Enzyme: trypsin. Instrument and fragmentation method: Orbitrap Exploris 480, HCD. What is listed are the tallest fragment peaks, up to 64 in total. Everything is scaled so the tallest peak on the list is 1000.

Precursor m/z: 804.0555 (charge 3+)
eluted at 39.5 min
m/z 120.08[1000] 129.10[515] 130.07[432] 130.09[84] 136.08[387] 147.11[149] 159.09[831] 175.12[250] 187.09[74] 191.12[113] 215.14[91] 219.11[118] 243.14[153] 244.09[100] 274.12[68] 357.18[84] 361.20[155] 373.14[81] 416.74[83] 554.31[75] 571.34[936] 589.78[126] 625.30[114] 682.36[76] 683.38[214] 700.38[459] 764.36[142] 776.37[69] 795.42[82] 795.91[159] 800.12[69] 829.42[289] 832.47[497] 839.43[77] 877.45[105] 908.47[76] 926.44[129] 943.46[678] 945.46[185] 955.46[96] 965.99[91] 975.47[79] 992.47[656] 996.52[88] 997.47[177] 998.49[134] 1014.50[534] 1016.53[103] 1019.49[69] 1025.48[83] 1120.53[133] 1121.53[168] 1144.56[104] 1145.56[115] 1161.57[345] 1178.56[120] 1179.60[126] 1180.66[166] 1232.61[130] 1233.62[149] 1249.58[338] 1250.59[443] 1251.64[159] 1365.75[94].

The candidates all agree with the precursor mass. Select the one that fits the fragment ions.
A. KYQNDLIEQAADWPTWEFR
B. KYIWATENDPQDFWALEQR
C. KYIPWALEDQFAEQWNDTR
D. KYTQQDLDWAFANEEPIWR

Answer D: KYTQQDLDWAFANEEPIWR. Count the b and y ions that match: 1 for A, 2 for B, 1 for C and 17 for D.

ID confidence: 99%
Peaks accounted for:
mz,ion
120.08,imm(F)
571.34,y4
159.09,imm(W)
943.46,y7
992.47,b8
1014.50,y8
700.38,y5
1250.59,b10 iso1
136.08,imm(Y)
1161.57,y9
1249.58,b10
829.42,y6
175.12,y1
945.46,y15(2+)
997.47,y8-NH3
361.20,y2
1233.62,y10 iso1
764.36,b6
1232.61,y10
926.44,y7-NH3
589.78,b9(2+)
219.11,AF internal
1145.56,y9-NH3 iso1
625.30,b10(2+)
191.12,AF-CO internal
877.45,b7
1144.56,y9-NH3
244.09,QD internal
357.18,QDL internal
1025.48,b17(2+)
682.36,y5-H2O
554.31,y4-NH3